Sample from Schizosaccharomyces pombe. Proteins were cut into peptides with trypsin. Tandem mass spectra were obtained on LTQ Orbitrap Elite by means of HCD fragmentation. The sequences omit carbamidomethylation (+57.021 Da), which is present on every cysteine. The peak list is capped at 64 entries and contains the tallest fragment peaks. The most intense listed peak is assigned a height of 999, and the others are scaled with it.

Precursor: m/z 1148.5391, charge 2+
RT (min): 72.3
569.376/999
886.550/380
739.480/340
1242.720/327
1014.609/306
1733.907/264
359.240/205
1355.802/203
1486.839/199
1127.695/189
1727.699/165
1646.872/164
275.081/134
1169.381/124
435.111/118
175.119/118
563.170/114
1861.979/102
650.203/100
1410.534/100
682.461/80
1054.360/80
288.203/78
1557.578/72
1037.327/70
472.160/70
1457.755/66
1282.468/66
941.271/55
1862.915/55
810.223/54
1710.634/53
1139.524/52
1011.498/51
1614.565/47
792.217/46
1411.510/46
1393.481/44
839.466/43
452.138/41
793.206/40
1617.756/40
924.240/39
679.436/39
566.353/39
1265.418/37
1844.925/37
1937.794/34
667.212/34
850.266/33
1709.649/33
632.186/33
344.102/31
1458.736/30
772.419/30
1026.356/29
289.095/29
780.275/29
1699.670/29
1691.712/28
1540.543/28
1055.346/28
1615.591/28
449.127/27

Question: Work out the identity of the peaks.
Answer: 569.376: y5, 886.550: y8, 739.480: y7, 1242.720: y11, 1014.609: y9, 1733.907: y15, 359.240: y3, 1355.802: y12, 1486.839: y13, 1127.695: y10, 1727.699: b14, 1646.872: y14, 275.081: b2, 1169.381: b9, 435.111: b3, 175.119: y1, 563.170: b4, 1861.979: y16, 650.203: b5, 1410.534: b11, 682.461: y6, 1054.360: b8, 288.203: y2, 1037.327: b8-NH3, 1282.468: b10, 941.271: b7, 1139.524: parent-H2O²⁺, 1011.498: y17²⁺, 792.217: b6-H2O, 793.206: b6-NH3, 924.240: b7-NH3, 1844.925: y16-NH3, 632.186: b5-H2O, 1026.356: a8, 289.095: int(CQ), 449.127: int(CCQ)

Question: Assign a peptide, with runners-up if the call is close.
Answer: NCCQSCMLDLQFGLPIALR
Confidence: confident, 99%

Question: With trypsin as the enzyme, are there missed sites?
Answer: It has none.

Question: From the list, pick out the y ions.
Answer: y1, y2, y3, y5, y6, y7, y8, y9, y10, y11, y12, y13, y14, y15, y16 and y17.